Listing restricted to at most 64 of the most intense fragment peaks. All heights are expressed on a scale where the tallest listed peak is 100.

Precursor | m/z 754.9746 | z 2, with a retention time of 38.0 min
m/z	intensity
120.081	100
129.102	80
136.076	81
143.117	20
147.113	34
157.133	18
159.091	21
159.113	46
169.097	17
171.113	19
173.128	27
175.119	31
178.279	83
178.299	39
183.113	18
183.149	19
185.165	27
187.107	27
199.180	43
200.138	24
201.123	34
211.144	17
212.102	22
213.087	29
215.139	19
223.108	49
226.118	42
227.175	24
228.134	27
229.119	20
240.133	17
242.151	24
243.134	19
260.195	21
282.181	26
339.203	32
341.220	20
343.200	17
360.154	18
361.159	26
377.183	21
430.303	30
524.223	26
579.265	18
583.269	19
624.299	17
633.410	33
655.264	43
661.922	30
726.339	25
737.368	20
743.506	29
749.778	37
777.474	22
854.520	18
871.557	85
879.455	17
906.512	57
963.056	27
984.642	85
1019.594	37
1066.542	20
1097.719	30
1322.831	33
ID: SVGPALLQSLLGLLK
Posterior probability: 0.98
Mods: none; Elemental formula: C70H125N17O19; Mass error: +0.6 ppm; Cleavages seen: 9 of 14; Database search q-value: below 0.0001; Species: Mus musculus; Precursor neutral mass: 1507.935 Da; Order not shown by the fragments: S1-V2, P4-A5, S9-L11, G12-L13
Identified fragments:
ion	m/z
y1-H2O+	129.102
y1+	147.113
a2+	159.113
b2-H2O+	169.097
b2+	187.107
b3-H2O+	226.118
y2+	260.195
internal PAL	282.181
internal GPAL	339.203
y4+	430.303
y12++	633.410
y13++	661.922
y7+	743.506
y8-NH3+	854.520
y8+	871.557
y9+	984.642
y10+	1097.719
y13+	1322.831

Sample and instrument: The sample was sourced from Mus musculus. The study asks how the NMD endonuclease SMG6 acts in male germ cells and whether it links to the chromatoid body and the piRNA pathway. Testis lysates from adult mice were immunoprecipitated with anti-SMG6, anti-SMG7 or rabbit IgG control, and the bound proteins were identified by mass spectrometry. The sample: material: chromatoid body from testis; genotype: Smg6 germ-cell conditional knockout (Ngn3-Cre); extract: DDX4 immunoprecipitation (chromatoid body isolation). Protein digestion was performed with trypsin. Note that the data were acquired on LTQ Orbitrap Elite with HCD fragmentation.